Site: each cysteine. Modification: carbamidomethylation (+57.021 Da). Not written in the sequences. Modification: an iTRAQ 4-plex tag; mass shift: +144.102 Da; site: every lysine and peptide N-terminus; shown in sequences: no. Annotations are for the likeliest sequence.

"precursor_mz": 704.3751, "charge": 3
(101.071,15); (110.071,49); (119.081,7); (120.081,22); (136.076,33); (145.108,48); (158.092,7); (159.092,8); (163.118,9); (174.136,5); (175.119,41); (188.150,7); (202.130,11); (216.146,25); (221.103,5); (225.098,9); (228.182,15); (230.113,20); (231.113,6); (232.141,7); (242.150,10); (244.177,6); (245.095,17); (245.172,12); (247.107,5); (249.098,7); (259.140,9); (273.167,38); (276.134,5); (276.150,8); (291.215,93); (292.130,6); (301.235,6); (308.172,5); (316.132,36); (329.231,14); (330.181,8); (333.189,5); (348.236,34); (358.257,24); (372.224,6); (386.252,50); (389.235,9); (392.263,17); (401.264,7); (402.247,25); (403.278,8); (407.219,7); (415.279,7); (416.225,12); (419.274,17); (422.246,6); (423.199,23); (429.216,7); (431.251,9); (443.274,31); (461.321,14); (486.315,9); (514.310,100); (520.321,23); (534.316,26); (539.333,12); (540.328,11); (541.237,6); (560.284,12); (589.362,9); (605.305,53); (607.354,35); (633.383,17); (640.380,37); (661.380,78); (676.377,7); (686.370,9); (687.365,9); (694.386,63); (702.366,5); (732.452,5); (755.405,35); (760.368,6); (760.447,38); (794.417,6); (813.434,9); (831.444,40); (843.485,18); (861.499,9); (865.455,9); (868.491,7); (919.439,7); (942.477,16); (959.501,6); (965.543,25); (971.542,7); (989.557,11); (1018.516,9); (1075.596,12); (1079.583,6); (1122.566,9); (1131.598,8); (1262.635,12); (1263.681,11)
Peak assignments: immonium Q = 101.07, immonium H = 110.07, immonium F = 120.08, immonium Y = 136.08, cleaved tag = 145.11, a1 = 174.14, b1 = 202.13, int. HS = 225.10, int. TQ = 230.11, int. IQ = 242.15, a2 = 245.17, b2 = 273.17, int. QF = 276.13, y1 = 291.22, int. QY = 292.13, a3 = 358.26, b3 = 386.25, y2-H2O = 401.26, y2-NH3 = 402.25, y6-H2O++ = 407.22, y6++ = 416.23, y2 = 419.27, a4 = 486.32, b4 = 514.31, y3 = 520.32, y4 = 607.35, a5 = 633.38, b5 = 661.38, y5-H2O = 676.38, y5 = 694.39, a6 = 732.45, b6 = 760.45, y6-H2O = 813.43, y6 = 831.44, b7-H2O = 843.49, b7 = 861.50, y7-NH3 = 942.48, y7 = 959.50, b8-H2O = 971.54, b8 = 989.56, y8 = 1122.57
Top hit: GAIQFVTQYQHSSTQK (0.99)
Modified residues: only the fixed ones | Formula: C88[13C]6H147N25[15N]2O28 | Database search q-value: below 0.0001 | Protein: Protein transport protein Sec23B (Sec23b, Q9D662) | Organism: Mus musculus | Precursor neutral mass: 2110.103 Da | Order not fixed by the main ion series: none

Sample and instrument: The biological source of the sample is Mus musculus. Protein cleavage by trypsin. MS instrument: Q Exactive.